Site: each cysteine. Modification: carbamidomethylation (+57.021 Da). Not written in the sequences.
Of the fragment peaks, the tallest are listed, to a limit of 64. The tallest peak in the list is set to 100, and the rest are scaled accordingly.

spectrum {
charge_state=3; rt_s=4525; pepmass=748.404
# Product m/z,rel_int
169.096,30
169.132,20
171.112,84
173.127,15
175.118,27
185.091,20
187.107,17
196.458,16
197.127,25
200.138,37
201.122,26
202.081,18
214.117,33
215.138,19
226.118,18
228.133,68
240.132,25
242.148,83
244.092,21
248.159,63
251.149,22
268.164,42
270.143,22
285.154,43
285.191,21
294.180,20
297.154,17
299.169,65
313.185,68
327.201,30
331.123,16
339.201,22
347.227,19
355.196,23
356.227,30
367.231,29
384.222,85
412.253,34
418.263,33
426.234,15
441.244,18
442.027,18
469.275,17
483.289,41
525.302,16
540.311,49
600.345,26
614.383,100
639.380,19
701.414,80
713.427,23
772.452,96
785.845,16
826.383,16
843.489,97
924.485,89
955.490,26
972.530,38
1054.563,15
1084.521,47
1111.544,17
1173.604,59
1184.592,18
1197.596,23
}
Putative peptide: AVAAAVGVSGTSVSNEAASPVAVTK
Estimated probability: 99%
Molecular formula: C95H163N27O35 | Monoisotopic mass: 2242.1805 Da | Matched intensity: 68% | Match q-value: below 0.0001 | Source protein: Sp1 transcription factor (SP1, A0A671Y697) | Protein's organism: Sparus aurata | Precursor neutral mass: 2242.190 Da | Order not fixed by the main ion series: A1-V2, S9-V13, S14-N15, P20-V21, T24-K25
Peaks accounted for:
* 169.096 = int(VS-H2O)
* 169.132 = int(PV-CO)
* 171.112 = b2
* 185.091 = int(SP)
* 187.107 = int(VS)
* 197.127 = int(PV)
* 201.122 = y4-NH3++
* 202.081 = int(SN)
* 214.117 = int(AAA)
* 228.133 = int(AVG)
* 242.148 = b3
* 244.092 = int(NE)
* 248.159 = y2
* 268.164 = int(PVA)
* 285.191 = a4
* 299.169 = int(AAVG)
* 313.185 = b4
* 327.201 = int(AVGV)
* 331.123 = int(SNE)
* 347.227 = y3
* 355.196 = int(ASPV)
* 356.227 = a5
* 367.231 = int(PVAV)
* 384.222 = b5
* 418.263 = y4
* 483.289 = b6
* 540.311 = b7
* 614.383 = y6
* 639.380 = b8
* 701.414 = y7
* 772.452 = y8
* 843.489 = y9
* 972.530 = y10
* 1173.604 = y12

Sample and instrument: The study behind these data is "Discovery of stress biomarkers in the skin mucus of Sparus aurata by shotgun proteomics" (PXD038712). The sample was prepared from Sparus aurata. Conditions of this sample: material: skin mucus; treatment: hypoxia. Proteolysis was carried out with trypsin. The peptides were measured on Q Exactive.